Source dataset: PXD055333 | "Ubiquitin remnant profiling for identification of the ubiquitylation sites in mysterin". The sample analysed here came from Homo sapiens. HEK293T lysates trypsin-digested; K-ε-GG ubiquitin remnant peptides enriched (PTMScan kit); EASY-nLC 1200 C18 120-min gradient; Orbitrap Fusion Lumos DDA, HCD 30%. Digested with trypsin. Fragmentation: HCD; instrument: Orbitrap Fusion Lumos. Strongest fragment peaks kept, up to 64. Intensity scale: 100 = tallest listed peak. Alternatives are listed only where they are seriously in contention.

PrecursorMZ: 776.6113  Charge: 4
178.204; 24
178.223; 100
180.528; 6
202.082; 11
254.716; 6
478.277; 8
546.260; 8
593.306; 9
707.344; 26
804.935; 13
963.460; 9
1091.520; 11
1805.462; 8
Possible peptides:
#1 SNSVEM(+15.99)DWVLK(+114.04)HTGPNSPDTANDGFVR: 0.60
Neutral mass: 3102.416 Da
Fragment assignments: y6+ 707.344, y10+ 1091.520, b2+ 202.082, b16++ 963.460, y5+ 593.306, y10++ 546.260, y4+ 478.277